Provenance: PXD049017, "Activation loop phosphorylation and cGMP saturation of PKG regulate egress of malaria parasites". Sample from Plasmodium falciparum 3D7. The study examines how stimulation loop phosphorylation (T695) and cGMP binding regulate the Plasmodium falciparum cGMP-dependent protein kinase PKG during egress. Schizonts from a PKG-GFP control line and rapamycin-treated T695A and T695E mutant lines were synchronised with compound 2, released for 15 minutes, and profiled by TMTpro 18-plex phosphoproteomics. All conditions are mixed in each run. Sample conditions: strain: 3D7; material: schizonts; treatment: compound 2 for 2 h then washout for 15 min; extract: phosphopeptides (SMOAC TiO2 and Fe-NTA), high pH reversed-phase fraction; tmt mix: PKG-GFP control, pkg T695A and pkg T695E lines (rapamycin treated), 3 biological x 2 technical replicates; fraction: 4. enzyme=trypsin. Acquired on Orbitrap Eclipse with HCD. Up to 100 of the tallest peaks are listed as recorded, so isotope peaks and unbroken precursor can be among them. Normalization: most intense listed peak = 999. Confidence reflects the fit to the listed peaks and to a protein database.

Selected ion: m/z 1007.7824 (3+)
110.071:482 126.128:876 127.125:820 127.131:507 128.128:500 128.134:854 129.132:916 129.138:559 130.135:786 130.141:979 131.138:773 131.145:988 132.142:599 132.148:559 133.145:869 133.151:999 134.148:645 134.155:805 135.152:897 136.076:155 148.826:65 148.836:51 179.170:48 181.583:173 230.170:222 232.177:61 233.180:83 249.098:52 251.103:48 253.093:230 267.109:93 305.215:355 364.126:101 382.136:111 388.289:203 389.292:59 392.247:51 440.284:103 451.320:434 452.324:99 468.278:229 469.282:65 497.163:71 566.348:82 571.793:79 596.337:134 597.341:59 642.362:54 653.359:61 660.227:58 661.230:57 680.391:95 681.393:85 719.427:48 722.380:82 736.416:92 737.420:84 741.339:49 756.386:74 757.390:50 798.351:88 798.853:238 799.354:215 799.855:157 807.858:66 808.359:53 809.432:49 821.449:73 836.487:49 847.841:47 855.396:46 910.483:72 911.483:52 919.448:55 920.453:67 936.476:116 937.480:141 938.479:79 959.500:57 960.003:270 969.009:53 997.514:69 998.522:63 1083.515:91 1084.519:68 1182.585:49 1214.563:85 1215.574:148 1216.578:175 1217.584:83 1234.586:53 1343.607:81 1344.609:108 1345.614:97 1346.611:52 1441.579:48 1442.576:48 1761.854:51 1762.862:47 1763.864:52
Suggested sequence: (+304.21)-YQGS(+79.97)VDYDEHDISMSTENDK(+304.21) (0.99)
PTMs: a TMTpro tag on the N-terminus, phosphorylation on S4 and a TMTpro tag on K20
Chemical formula: C112[13C]14H192N27[15N]4O50PS
Theoretical neutral mass: 3020.3244 Da
Backbone bonds with an ion: 11 of 19
Source protein: Protein DOP1 homolog PFC0245c (PFC0245c, O97239)
Protein positions: 492-511
Taxon: Plasmodium falciparum
Residues the ladder does not order: S4-D8, H10-M14
Peak assignments: y1 451.320 | y2 566.348 | y3 680.391 | y4 809.432 | y5 910.483 | y6 997.514 | y12^2 855.396 | b1 468.278 | b2 596.337 | b3 653.359 | b9 1441.579 | b4-H3PO4 722.380 | b5-H3PO4 821.449 | b6-H3PO4 936.476 | b8-H3PO4 1214.563 | b9-H3PO4 1343.607 | b11-H3PO4^2 798.351 | a1 440.284 | internal DEH-H2O 364.126 | internal DEH 382.136 | internal DEHD 497.163 | H immonium 110.071 | Y immonium 136.076 | intact tag 305.215 | reporter 126.128 | reporter 127.125 | reporter 127.131 | reporter 128.128 | reporter 128.134 | reporter 129.132 | reporter 129.138 | reporter 130.135 | reporter 130.141 | reporter 131.138 | reporter 131.145 | reporter 132.142 | reporter 132.148 | reporter 133.145 | reporter 133.151 | reporter 134.148 | reporter 134.155 | reporter 135.152 | y1+i 452.324 | b1+i 469.282 | b2+i 597.341 | y3+i 681.393 | y5+i 911.483 | y6+i 998.522 | b9-H3PO4+i 1344.609 | b9-H3PO4+2i 1345.614 | b9-H3PO4+3i 1346.611 | b9+i 1442.576